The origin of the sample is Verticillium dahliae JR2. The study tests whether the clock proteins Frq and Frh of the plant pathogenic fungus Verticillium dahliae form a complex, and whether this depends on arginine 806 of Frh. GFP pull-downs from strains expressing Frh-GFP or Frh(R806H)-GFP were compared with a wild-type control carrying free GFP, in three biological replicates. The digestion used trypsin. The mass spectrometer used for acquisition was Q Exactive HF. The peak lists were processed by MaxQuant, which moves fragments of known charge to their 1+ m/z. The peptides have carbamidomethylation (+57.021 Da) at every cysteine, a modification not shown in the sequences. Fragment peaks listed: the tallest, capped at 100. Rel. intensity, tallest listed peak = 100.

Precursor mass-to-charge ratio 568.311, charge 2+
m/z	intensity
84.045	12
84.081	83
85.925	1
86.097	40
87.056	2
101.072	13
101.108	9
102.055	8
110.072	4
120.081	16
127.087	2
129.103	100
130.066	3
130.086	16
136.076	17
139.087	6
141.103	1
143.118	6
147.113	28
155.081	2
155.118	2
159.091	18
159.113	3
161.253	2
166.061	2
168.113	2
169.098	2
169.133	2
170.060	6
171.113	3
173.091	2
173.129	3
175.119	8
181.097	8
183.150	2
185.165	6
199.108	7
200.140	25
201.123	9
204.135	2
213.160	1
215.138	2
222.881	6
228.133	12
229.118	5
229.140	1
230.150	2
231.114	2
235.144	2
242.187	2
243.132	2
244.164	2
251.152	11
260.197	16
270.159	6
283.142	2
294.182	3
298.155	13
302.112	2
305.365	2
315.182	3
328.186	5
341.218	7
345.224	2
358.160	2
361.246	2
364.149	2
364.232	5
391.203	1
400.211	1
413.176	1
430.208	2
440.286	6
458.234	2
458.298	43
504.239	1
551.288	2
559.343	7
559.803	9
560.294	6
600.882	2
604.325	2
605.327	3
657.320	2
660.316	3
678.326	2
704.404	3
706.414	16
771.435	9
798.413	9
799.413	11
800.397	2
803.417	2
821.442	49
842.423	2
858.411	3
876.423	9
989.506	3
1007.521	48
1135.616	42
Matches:
1) KWDFTPTLK | secure, 99%
Mods: none; Chemical formula: C55H82N12O14; Explained intensity: 68%; Cleavages seen: 8 of 8; Precursor neutral mass: 1134.607 Da
Ions assigned: y(1)-H2O (129.103); imm. K-NH3 (84.081); y(7) (821.442); y(8) (1007.521); y(4) (458.298); p (1135.616); imm. L/I (86.097); y(1) (147.113); imm. W (159.091); y(6) (706.414); y(1)-NH3 (130.086); imm. F (120.081); y(2) (260.197); b(2)-NH3 (298.155); p-NH3++ (559.803); b(7) (876.423); a(1) (101.108); TP-H2O internal (181.097); TP internal (199.108); y(5) (559.343); y(4)-H2O (440.286); b(5)-H2O (660.316); b(8) (989.506); b(2) (315.182); TP-CO internal (171.113); b(7)-H2O (858.411); b(5) (678.326); y(3) (361.246); WD internal (302.112); b(3) (430.208); TL internal (215.138); DFT internal (364.149); y(2)-H2O (242.187)